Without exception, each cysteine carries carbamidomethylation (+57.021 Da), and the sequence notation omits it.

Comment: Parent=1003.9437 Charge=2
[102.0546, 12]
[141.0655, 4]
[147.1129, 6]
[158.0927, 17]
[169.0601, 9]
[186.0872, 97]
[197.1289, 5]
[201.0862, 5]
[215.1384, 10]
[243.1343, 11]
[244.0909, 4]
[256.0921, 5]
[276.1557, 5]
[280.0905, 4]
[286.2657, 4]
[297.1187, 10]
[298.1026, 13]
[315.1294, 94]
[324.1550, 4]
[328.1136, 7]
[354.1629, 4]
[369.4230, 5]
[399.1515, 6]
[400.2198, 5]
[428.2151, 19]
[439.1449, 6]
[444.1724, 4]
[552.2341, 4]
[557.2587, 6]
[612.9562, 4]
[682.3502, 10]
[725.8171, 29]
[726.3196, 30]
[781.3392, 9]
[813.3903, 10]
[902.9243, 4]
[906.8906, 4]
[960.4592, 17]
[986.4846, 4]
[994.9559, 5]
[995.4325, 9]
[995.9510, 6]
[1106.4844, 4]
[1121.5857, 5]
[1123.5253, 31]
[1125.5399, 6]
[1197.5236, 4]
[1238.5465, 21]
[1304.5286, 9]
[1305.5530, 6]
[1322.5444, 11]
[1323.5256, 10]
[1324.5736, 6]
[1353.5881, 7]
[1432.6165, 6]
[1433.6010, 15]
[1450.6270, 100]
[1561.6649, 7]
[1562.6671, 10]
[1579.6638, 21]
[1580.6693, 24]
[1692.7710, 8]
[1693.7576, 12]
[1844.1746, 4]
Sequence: NAEIEPDDYFMSRYEK, 99%
PTMs: none; Molecular formula: C88H127N21O31S; Theoretical neutral mass: 2005.8728 Da; Error: +0.0 ppm; Matched intensity: 81%; Bonds covered: 12 of 15; Precursor neutral mass: 2005.873 Da; Order not fixed by the main ion series: N1-A2, S12-Y14
Annotation: 147.1129 = y1 +K | 276.1557 = y2 +E | 682.3502 = y5 +SRY | 813.3903 = y6 +M | 960.4592 = y7 +F | 1123.5253 = y8 +Y | 1238.5465 = y9 +D | 1353.5881 = y10 +D | 1450.6270 = y11 +P | 725.8171 = y11^2+ | 1579.6638 = y12 +E | 1692.7710 = y13 +I | 186.0872 = b2 +NA | 315.1294 = b3 +E | 428.2151 = b4 +I | 557.2587 = b5 +E | 1106.4844 = y8-NH3 | 1432.6165 = y11-H2O | 1433.6010 = y11-NH3 | 1561.6649 = y12-H2O | 781.3392 = y12-H2O^2+ | 169.0601 = b2-NH3 | 297.1187 = b3-H2O | 298.1026 = b3-NH3 | 158.0927 = a2 | 400.2198 = a4 | 995.4325 = precursor-NH3^2+ | 201.0862 = internal AE | 215.1384 = internal EI-CO | 243.1343 = internal EI | 328.1136 = internal PDD | 102.0546 = E immonium | 726.3196 = y11^2+ M+1 | 1562.6671 = y12-H2O M+1 | 1580.6693 = y12 M+1

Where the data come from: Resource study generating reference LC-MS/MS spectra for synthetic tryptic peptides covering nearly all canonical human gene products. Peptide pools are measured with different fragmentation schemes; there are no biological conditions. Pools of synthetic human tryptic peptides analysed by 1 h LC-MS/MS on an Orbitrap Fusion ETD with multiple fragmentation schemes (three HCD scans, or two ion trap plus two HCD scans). Experimental condition: run type: standard. Which fragmentation method? HCD. Origin: chemical peptide synthesis.